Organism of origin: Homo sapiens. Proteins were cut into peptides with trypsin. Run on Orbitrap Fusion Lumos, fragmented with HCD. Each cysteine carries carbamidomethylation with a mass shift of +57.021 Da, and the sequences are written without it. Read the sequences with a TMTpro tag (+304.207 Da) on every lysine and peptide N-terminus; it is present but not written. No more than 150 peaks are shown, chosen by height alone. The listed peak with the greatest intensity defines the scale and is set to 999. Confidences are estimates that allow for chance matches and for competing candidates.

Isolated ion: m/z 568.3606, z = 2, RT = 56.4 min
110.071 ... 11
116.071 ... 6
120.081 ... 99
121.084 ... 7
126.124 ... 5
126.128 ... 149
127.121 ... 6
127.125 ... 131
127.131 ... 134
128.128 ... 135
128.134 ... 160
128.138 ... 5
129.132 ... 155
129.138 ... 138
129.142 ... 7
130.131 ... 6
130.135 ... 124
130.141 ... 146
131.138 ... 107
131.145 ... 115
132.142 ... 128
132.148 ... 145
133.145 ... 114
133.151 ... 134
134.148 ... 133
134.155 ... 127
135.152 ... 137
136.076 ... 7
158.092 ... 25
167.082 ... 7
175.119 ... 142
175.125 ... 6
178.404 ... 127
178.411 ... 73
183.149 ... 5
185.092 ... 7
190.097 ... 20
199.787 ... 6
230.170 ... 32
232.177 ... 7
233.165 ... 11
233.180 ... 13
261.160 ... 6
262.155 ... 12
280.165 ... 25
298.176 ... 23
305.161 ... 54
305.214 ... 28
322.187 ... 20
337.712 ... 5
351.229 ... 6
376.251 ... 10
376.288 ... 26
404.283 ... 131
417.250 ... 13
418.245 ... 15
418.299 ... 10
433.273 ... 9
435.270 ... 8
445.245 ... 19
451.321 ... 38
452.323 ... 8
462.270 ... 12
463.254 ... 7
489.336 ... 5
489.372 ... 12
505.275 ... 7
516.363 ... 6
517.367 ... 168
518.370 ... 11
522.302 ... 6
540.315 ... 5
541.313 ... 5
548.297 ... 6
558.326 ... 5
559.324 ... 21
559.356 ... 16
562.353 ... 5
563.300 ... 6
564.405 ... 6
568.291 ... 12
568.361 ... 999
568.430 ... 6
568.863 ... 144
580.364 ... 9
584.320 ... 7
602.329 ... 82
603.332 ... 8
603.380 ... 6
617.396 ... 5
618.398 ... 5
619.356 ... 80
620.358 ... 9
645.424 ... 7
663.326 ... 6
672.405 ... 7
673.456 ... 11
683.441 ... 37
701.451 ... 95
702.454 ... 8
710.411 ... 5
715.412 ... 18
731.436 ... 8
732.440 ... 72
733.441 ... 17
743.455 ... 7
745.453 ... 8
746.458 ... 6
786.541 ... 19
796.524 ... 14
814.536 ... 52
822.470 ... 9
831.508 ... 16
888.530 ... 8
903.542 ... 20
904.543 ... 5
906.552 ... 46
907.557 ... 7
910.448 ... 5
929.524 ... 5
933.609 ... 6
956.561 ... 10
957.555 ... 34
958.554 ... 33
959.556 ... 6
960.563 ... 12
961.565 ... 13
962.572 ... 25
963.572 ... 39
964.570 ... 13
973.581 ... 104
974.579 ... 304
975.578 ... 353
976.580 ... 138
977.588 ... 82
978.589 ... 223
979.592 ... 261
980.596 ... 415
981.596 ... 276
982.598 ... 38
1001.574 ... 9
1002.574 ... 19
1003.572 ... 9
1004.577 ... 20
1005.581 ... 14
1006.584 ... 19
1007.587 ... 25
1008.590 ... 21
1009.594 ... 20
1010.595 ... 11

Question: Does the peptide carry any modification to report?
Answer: No.

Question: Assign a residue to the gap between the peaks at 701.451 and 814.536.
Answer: A residue mass of 113.084, that of leucine or isoleucine (L/I), matches the observed gap of 113.085.

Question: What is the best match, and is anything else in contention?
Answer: VIPSLFR
Assignment confidence: almost certain

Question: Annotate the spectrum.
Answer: y1 = 175.12; y2 = 322.19; y3 = 435.27; y4 = 522.30; y5 = 619.36; y6 = 732.44; b1 = 404.28; b2 = 517.37; b4 = 701.45; b5 = 814.54; y1-NH3 = 158.09; y2-NH3 = 305.16; y3-NH3 = 418.25; y4-NH3 = 505.28; y5-NH3 = 602.33; y6-NH3 = 715.41; b4-H2O = 683.44; b5-H2O = 796.52; a1 = 376.29; a2 = 489.37; a4 = 673.46; a5 = 786.54; precursor-H2O(2+) = 559.36; precursor(2+) = 568.36; internal IPS-H2O = 280.17; internal IPS = 298.18; internal PSLF = 445.25; Imm-F = 120.08; intact tag = 305.21; tag reporter = 126.12; tag reporter = 126.13; tag reporter = 127.12; tag reporter = 127.13; tag reporter = 127.13; tag reporter = 128.13; tag reporter = 128.13; tag reporter = 128.14; tag reporter = 129.13; tag reporter = 129.14; tag reporter = 129.14; tag reporter = 130.13; tag reporter = 130.14; tag reporter = 130.14; tag reporter = 131.14; tag reporter = 131.15; tag reporter = 132.14; tag reporter = 132.15; tag reporter = 133.15; tag reporter = 133.15; tag reporter = 134.15; tag reporter = 134.16; tag reporter = 135.15; Imm-F isotope = 121.08; b2 isotope = 518.37; precursor(2+) isotope = 568.86; y5-NH3 isotope = 603.33; y5 isotope = 620.36; b4 isotope = 702.45; y6 isotope = 733.44

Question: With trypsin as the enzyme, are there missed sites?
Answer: No missed sites.

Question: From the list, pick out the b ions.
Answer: b1, b2, b4 and b5.